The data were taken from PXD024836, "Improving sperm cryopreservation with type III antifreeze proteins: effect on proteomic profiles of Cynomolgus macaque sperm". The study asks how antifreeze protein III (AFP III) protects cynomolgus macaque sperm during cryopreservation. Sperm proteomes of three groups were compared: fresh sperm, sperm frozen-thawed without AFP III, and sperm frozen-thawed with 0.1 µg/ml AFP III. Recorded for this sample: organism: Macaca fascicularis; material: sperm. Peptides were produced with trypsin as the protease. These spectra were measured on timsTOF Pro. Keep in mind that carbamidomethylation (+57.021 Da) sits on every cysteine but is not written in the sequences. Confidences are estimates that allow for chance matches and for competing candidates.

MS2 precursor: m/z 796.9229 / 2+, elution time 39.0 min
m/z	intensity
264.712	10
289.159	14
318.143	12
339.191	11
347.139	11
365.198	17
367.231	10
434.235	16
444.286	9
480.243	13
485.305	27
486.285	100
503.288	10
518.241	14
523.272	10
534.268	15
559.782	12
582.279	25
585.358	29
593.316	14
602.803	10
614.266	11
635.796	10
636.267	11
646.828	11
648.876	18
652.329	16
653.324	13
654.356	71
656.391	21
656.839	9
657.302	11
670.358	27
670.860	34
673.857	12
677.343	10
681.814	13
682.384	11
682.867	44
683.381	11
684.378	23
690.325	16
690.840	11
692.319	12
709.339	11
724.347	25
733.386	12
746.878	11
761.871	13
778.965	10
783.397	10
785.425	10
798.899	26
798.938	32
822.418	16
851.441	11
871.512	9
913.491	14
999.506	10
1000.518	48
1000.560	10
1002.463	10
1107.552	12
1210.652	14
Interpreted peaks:
mz,ion
486.285,y4
585.358,y5
656.391,y6
785.425,y7
913.491,y8
1000.518,y9
1210.652,y11
654.356,y12^2
682.867,y13^2
480.243,b5
593.316,b6
1107.552,b11
673.857,y13-18^2
Peptide: EVGPPLSQEAVPLQ[Deamidated]K - 0.95
Mods: deamidation on Q14
Calculated mass: 1591.8457 Da
Mass error: -9.1 ppm
Bond coverage: 10 of 14
Residues whose order the peaks leave open: E1-V2, P12-K15